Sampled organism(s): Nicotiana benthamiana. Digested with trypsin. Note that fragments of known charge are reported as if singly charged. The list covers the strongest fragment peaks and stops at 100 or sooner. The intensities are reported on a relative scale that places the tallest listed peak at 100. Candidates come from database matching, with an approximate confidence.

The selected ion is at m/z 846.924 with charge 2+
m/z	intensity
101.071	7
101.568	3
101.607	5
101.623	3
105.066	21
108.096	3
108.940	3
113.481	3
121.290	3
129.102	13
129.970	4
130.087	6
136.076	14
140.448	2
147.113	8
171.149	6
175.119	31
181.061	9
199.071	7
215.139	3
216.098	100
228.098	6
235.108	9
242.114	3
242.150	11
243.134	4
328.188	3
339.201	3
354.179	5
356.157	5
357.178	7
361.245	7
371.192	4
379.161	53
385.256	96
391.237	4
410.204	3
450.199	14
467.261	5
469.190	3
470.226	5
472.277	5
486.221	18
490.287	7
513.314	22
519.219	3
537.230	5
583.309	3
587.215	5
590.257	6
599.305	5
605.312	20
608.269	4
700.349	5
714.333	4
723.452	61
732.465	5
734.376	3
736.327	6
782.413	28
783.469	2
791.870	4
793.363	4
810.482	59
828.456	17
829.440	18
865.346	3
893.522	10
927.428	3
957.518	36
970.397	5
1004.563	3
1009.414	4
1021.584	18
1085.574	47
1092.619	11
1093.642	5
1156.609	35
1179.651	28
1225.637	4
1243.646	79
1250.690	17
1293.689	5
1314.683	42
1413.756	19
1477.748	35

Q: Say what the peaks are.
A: {"101.071": "imm(Q)", "136.076": "imm(Y)", "175.119": "y1", "199.071": "b2-17", "216.098": "b2", "235.108": "int(YA)", "242.150": "int(IQ)", "339.201": "int(PIQ)", "379.161": "b3", "385.256": "y3", "450.199": "b4", "513.314": "y4", "519.219": "b5-18", "537.230": "b5", "590.257": "b6-18", "608.269": "b6", "723.452": "y6", "736.327": "b7", "810.482": "y7", "865.346": "b8-18", "893.522": "y8-64", "957.518": "y8", "970.397": "b9", "1021.584": "y9-64", "1085.574": "y9", "1092.619": "y10-64", "1156.609": "y10", "1179.651": "y11-64", "1225.637": "y11-18", "1243.646": "y11", "1250.690": "y12-64", "1314.683": "y12", "1413.756": "y13-64", "1477.748": "y13"}

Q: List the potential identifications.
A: SQYASAQM[Oxidation]SPIQPLR
Certainty: almost certain, 99%
Other candidates: none

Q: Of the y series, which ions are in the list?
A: y1, y3, y4, y6, y7, y8, y9, y10, y11, y12 and y13.

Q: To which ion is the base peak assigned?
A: That's b2 at m/z 216.098, in other words the first 2 residues (SQ), charge 1+.